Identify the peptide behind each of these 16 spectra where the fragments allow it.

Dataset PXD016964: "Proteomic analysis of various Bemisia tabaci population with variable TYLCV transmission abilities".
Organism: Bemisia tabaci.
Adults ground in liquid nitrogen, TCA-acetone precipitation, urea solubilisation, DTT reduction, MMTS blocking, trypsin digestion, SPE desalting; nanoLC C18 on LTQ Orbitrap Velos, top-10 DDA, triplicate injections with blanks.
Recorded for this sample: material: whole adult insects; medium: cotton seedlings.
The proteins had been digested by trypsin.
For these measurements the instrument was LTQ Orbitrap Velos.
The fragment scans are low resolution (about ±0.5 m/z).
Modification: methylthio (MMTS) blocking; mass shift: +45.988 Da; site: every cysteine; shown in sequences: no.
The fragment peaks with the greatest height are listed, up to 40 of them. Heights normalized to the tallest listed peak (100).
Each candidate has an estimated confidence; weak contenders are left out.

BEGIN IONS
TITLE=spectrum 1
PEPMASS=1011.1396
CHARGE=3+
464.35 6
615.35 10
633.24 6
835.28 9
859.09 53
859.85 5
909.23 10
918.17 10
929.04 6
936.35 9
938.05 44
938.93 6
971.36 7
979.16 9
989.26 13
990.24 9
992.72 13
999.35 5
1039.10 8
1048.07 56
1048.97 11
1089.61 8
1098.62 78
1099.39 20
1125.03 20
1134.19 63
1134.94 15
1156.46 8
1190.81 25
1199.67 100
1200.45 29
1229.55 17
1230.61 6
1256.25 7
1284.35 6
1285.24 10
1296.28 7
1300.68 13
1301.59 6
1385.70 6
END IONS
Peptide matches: {"MEDSGIMATACGTPGYVAPEVLAQKPYGK at M+1": "very likely, 90%"}
Peak annotations: {"1199.67": "y23++", "1098.62": "y21++", "1134.19": "y22++", "1048.07": "y20++", "859.09": "y16++", "938.05": "y18++", "1125.03": "y22-H2O++", "1229.55": "y11", "1300.68": "y12", "909.23": "y17++", "615.35": "y11++ or b6-H2O", "835.28": "b8", "936.35": "b9", "1156.46": "b11 or b23++", "1089.61": "y21-H2O++", "1039.10": "y20-H2O++", "1256.25": "y24++", "1230.61": "y11 iso1", "464.35": "y4", "633.24": "b6", "1301.59": "y12 iso1", "1385.70": "y27++", "1284.35": "b25++", "929.04": "y18-H2O++"}

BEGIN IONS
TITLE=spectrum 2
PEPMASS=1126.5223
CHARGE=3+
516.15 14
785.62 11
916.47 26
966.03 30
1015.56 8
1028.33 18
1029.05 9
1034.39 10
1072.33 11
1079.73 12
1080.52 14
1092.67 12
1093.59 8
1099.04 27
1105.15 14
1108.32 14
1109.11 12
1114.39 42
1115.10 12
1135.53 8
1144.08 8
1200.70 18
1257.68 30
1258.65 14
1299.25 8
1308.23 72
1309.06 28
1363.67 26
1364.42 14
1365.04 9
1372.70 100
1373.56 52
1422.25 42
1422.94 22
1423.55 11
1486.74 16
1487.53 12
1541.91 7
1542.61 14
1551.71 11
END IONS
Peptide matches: {"EM[Oxidation]QEVETNLQEVVFDHLHSCAFQGTPLGR at M+1": "very likely, 90%"}
Peak annotations: {"1372.70": "y24++", "1308.23": "y23++", "1422.25": "y25++", "966.03": "y17++", "1257.68": "y22++", "916.47": "y16++", "1363.67": "y24-H2O++", "1200.70": "y21++", "1486.74": "y26++", "516.15": "b4-H2O", "785.62": "y14++", "1551.71": "y14-H2O", "1072.33": "b9-H2O", "1034.39": "y27+++", "1144.08": "y20++", "1015.56": "y18++", "1299.25": "y23-H2O++", "1541.91": "y27-H2O++"}

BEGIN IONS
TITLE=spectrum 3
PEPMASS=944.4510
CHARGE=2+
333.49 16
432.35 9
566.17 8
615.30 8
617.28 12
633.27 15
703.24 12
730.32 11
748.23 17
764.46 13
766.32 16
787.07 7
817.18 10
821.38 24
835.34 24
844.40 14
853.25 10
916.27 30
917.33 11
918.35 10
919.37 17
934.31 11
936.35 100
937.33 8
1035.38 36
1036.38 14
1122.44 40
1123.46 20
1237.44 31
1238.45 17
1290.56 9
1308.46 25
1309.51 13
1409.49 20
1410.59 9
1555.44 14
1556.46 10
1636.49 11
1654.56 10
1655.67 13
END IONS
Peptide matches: {"TVDYTADSVN[Deamidated]GFNAVVSK": "near certain, 98%"}
Peak annotations: {"936.35": "y9", "1122.44": "y11", "1035.38": "y10", "1237.44": "y12", "1308.46": "y13", "821.38": "y8", "835.34": "b8-H2O or y16-H2O++", "1123.46": "y11 iso1", "1409.49": "y14", "919.37": "y9-NH3", "1238.45": "y12 iso1", "748.23": "b7-H2O", "766.32": "b7", "633.27": "b6-H2O", "1036.38": "y10 iso1", "844.40": "y16++", "1555.44": "b15", "764.46": "y7", "1655.67": "b16 iso1", "1309.51": "y13 iso1", "617.28": "y6", "934.31": "b9-H2O", "1636.49": "b16-H2O", "1654.56": "b16", "1556.46": "b15 iso1", "853.25": "b8", "1290.56": "y13-H2O", "1410.59": "y14 iso1", "432.35": "y4", "937.33": "y9 iso1", "787.07": "y15++"}

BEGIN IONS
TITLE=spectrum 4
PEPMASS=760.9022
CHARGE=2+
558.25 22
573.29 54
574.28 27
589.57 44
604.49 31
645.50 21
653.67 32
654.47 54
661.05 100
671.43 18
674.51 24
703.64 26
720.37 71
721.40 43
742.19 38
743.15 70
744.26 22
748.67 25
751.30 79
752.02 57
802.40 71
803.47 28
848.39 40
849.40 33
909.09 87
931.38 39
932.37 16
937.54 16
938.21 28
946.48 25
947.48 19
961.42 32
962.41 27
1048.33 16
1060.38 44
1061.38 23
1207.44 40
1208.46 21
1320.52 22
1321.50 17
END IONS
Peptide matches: {"AQLFEEPKETLSK at M+1": "likely, 75%"}
Peak annotations: {"661.05": "y11++", "751.30": "precursor-H2O++", "802.40": "y7", "1060.38": "y9", "1207.44": "y10", "931.38": "y8", "604.49": "y10++", "803.47": "y7 iso1", "1061.38": "y9 iso1", "1320.52": "y11", "1208.46": "y10 iso1", "1321.50": "y11 iso1", "932.37": "y8 iso1"}

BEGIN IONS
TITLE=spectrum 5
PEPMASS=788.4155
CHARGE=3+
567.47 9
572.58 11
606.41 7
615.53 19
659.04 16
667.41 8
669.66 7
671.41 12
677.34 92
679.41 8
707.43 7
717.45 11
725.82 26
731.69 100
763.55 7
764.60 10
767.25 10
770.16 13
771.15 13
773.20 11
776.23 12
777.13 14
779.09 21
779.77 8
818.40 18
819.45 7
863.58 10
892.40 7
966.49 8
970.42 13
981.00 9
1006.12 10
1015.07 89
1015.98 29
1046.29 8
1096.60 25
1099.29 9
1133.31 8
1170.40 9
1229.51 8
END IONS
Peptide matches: {"AVYPNQHHVSPNSLTSLDVKR at M+1": "near certain, 99%"}
Peak annotations: {"731.69": "y19+++", "677.34": "y18+++", "1015.07": "y18++", "1096.60": "y19++", "615.53": "y11++", "818.40": "y7", "659.04": "y12++", "777.13": "y14++", "773.20": "b14++", "717.45": "y6", "567.47": "b10++", "981.00": "b18++", "1046.29": "b9", "966.49": "y17++", "1229.51": "y11", "707.43": "b13-H2O++", "606.41": "y11-H2O++", "819.45": "y7 iso1"}

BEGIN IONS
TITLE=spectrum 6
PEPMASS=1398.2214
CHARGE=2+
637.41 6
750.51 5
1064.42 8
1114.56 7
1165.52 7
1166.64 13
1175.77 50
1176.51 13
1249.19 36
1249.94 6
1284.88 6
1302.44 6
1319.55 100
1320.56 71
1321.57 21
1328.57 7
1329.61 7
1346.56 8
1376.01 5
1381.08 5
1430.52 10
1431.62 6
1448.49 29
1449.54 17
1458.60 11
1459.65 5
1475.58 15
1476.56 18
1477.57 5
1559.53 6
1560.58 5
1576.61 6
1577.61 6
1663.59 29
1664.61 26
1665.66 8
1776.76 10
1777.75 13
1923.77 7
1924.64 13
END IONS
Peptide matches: {"ILAFPSNQFLSQEPGTNAEILEFTK at M+1": "very likely, 90%"}
Peak annotations: {"1319.55": "y12", "1320.56": "y12 iso1", "1175.77": "y21++", "1249.19": "y22++", "1448.49": "y13", "1663.59": "y15", "1664.61": "y15 iso1", "1449.54": "y13 iso1", "1475.58": "b13", "1777.75": "y16 iso1", "1166.64": "y21-H2O++", "1458.60": "b13-NH3", "1430.52": "y13-H2O", "1776.76": "y16", "1346.56": "b12", "1064.42": "y9", "1923.77": "y17", "1329.61": "b12-NH3", "1114.56": "b10-NH3", "1165.52": "y10", "1328.57": "b12-H2O", "1577.61": "y14 iso1", "1559.53": "y14-NH3", "1576.61": "y14", "637.41": "y5", "1302.44": "y12-NH3", "1459.65": "b13-NH3 iso1", "1560.58": "y14-NH3 iso1"}

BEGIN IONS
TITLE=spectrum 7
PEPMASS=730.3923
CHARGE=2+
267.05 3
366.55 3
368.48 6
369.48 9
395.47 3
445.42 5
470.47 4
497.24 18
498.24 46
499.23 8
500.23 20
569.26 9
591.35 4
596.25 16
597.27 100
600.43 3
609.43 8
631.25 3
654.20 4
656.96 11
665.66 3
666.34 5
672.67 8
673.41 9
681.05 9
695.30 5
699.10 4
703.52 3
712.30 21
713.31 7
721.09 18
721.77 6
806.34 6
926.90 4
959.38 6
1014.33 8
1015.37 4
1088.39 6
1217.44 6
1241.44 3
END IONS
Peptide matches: {"LKEEAQEADKVAK at M+1": "near certain, 99%"}
Peak annotations: {"500.23": "b4", "721.09": "precursor-H2O++", "656.96": "b12++", "673.41": "y12++", "1014.33": "b9", "609.43": "y11++", "959.38": "y9", "1217.44": "y11", "1088.39": "y10", "1015.37": "b9 iso1", "631.25": "y6", "1241.44": "b11"}

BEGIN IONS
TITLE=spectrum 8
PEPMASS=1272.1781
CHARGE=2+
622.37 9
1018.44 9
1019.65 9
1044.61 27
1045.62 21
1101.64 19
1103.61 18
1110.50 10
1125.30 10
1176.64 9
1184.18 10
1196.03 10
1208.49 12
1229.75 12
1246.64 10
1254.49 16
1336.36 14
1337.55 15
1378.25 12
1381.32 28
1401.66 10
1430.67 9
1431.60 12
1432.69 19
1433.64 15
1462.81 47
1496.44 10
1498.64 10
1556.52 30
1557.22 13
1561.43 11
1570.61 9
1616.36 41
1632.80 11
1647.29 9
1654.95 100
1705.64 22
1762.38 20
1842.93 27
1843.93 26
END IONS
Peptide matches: {"TAMGGPNAPLTVDAAMPVLISFLQK at M+1": "very likely, 85%"}
Peak annotations: {"1044.61": "y9", "1842.93": "y17", "1843.93": "y17 iso1", "1045.62": "y9 iso1", "1432.69": "y13", "1433.64": "y13 iso1", "1208.49": "b13-NH3", "1229.75": "y11-NH3", "1632.80": "y15", "1498.64": "b16", "1110.50": "b12", "1246.64": "y11", "622.37": "y5"}

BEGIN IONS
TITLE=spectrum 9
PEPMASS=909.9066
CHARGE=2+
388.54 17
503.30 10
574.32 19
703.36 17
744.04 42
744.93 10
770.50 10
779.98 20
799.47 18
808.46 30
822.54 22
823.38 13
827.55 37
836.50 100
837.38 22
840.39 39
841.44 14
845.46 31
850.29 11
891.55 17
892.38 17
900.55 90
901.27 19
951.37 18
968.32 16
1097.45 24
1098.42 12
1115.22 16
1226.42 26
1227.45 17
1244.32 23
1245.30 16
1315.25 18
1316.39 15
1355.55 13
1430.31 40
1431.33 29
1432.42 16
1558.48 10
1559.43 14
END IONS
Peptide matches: {"MAEMEEEQHEADKLK at M+1": "near certain, 99%"}
Peak annotations: {"836.50": "b14++", "900.55": "precursor-H2O++", "744.04": "y12++", "1430.31": "b12", "840.39": "y7", "808.46": "y13++", "1431.33": "b12 iso1", "1226.42": "y10", "1097.45": "y9", "1244.32": "b10", "779.98": "b13++", "574.32": "y5", "951.37": "y8-NH3", "799.47": "y13-H2O++", "1315.25": "b11", "1227.45": "y10 iso1", "703.36": "y6", "1115.22": "b9", "1245.30": "b10 iso1", "968.32": "y8", "1316.39": "b11 iso1", "841.44": "y7 iso1", "1355.55": "y11", "1098.42": "y9 iso1", "850.29": "b7", "503.30": "y4", "1558.48": "b13"}

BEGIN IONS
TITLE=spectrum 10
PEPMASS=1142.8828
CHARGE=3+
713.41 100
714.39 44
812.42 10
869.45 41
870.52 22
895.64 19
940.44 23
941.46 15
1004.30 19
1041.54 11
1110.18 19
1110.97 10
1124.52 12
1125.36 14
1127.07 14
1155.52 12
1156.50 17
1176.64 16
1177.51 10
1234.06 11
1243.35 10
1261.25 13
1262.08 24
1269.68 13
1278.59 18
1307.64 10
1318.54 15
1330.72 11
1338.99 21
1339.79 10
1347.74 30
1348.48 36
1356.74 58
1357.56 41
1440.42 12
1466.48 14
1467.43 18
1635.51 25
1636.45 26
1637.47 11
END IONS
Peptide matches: {"ITDTDNNEGIRQDYPDASTYNTAGVPLSQLR at M+2": "likely, 80%"}
Peak annotations: {"713.41": "y6", "1356.74": "b25++", "714.39": "y6 iso1", "869.45": "y8", "1347.74": "b25-H2O++", "1636.45": "b14 iso1", "1635.51": "b14", "1262.08": "y23++", "940.44": "y9", "870.52": "y8 iso1", "895.64": "y17++", "1278.59": "b23++", "1176.64": "y21++", "1318.54": "y12", "941.46": "y9 iso1", "1269.68": "b23-H2O++", "1440.42": "y26++", "1155.52": "y11", "1234.06": "b22-H2O++", "1041.54": "y10", "812.42": "y7", "1243.35": "b22++"}

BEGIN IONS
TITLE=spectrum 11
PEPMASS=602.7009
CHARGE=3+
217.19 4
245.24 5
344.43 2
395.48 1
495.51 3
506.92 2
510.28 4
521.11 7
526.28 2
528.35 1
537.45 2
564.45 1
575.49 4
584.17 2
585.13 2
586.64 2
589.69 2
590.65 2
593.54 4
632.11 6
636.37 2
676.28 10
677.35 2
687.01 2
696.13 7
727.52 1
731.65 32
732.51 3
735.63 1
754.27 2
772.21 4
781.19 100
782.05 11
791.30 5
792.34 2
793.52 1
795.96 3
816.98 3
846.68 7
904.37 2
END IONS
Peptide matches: {"LMVAQLHPIAVFIKPK at M+1": "near certain, 99%"}
Peak annotations: {"781.19": "y14++", "731.65": "y6 or y13++", "696.13": "y12++", "846.68": "y15++", "632.11": "y11++", "245.24": "b2", "575.49": "y10++", "217.19": "a2", "506.92": "y9++"}

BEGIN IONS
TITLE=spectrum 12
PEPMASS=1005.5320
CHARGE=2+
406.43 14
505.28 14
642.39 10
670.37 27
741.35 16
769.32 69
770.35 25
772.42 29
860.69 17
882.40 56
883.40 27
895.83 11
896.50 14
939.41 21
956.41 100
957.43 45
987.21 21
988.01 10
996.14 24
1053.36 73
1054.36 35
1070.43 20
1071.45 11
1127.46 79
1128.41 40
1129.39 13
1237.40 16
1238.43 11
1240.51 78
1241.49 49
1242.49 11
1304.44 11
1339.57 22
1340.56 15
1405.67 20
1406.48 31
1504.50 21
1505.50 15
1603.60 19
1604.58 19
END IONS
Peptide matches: {"AFAGEGHVLGNPSPAVVGTTK at M+1": "near certain, 98%"}
Peak annotations: {"956.41": "y10", "1127.46": "y12", "1240.51": "y13", "1053.36": "b11", "769.32": "b8", "882.40": "b9", "1241.49": "y13 iso1", "957.43": "y10 iso1", "1128.41": "y12 iso1", "1054.36": "b11 iso1", "772.42": "y8", "883.40": "b9 iso1", "670.37": "y14++ or b7", "770.35": "b8 iso1", "996.14": "precursor-H2O++", "1339.57": "y14", "939.41": "b10", "1504.50": "b16", "1405.67": "b15", "1070.43": "y11", "1604.58": "b17 iso1", "1603.60": "b17", "860.69": "y18++", "741.35": "a8", "1237.40": "b13", "1505.50": "b16 iso1", "1340.56": "y14 iso1", "505.28": "y5", "1071.45": "y11 iso1", "1238.43": "b13 iso1", "895.83": "y19++"}

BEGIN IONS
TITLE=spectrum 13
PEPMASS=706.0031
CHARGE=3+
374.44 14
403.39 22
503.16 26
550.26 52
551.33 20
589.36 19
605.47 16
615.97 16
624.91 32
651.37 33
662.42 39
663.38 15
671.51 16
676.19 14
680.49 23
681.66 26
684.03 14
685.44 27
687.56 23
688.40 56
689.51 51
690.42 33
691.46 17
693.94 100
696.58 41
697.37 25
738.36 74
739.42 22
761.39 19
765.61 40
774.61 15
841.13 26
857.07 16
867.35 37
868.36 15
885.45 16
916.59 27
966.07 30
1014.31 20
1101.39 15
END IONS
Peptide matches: {"LNKEASLESEFESTFNNR at M+1": "very likely, 90%"}
Peak annotations: {"738.36": "y6", "550.26": "y4", "867.35": "y7", "651.37": "y5", "624.91": "b11++", "680.49": "y11++ or b12-H2O++", "671.51": "y11-H2O++", "885.45": "b8", "615.97": "y10++ or b11-H2O++", "857.07": "b15++", "774.61": "b14-H2O++", "868.36": "y7 iso1"}

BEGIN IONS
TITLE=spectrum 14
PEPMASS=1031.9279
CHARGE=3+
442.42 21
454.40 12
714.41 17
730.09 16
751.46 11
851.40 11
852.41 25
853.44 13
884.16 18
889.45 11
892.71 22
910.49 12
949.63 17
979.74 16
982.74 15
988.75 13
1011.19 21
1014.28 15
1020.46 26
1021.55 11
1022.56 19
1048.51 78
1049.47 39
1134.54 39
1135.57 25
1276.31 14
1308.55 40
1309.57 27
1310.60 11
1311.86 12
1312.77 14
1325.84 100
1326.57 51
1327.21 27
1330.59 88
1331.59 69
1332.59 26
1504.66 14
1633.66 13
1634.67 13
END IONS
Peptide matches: {"RVEVPVATPVPYPVEKPVPYPVHVPVVK at M+2": "very likely, 90%"}
Peak annotations: {"1325.84": "b24++", "1330.59": "y12", "1048.51": "b10", "1331.59": "y12 iso1", "1308.55": "b12", "1049.47": "b10 iso1", "1134.54": "y10", "1309.57": "b12 iso1", "1020.46": "y9-NH3 or a10", "852.41": "b8", "1135.57": "y10 iso1", "892.71": "y16++", "442.42": "y4", "1022.56": "y18++", "949.63": "b9 or b26+++", "730.09": "y13++", "979.74": "b18++", "982.74": "b27+++", "1312.77": "y12-H2O", "1276.31": "b23++", "1504.66": "b14", "1633.66": "b15", "1634.67": "b15 iso1", "853.44": "b8 iso1", "851.40": "b23+++", "751.46": "b7"}

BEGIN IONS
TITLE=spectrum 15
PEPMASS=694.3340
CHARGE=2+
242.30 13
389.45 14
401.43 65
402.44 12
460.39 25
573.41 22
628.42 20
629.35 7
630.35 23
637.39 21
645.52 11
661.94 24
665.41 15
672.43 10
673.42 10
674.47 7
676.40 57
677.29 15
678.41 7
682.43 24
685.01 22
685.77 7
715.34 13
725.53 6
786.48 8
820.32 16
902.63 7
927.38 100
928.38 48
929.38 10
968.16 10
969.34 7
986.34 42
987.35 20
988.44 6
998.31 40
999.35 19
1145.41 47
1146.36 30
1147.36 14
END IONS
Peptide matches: {"IQM[Oxidation]APDSGGLPER at M+1": "near certain, 99%"}
Peak annotations: {"927.38": "y9", "401.43": "y3", "928.38": "y9 iso1", "1145.41": "y11", "986.34": "b10", "998.31": "y10", "1146.36": "y11 iso1", "460.39": "b4", "573.41": "y11++", "685.01": "precursor-H2O++", "637.39": "y12++", "987.35": "b10 iso1", "628.42": "y6", "999.35": "y10 iso1", "389.45": "b3", "242.30": "b2", "715.34": "y7", "402.44": "y3 iso1", "672.43": "b6", "629.35": "y6 iso1"}

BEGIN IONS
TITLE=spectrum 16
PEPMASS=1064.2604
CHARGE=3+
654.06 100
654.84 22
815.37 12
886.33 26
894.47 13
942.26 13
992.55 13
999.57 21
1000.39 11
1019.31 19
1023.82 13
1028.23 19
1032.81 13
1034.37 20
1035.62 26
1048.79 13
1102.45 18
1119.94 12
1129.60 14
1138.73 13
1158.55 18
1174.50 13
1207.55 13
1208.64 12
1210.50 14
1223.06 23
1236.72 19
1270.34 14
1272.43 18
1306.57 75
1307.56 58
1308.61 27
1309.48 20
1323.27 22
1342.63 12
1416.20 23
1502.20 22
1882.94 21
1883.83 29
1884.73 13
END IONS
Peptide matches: {"GKVVAVIGAVVDVQFDGDLPPILNALEVANR at M+2": "toss-up, 50%"}
Peak annotations: {"654.06": "y12++", "1306.57": "y12", "1307.56": "y12 iso1", "1883.83": "b19 iso1", "886.33": "y8", "1502.20": "y29++", "1882.94": "b19", "999.57": "y9", "894.47": "b10", "1207.55": "b13", "942.26": "b19++", "1208.64": "b13 iso1", "1000.39": "y9 iso1"}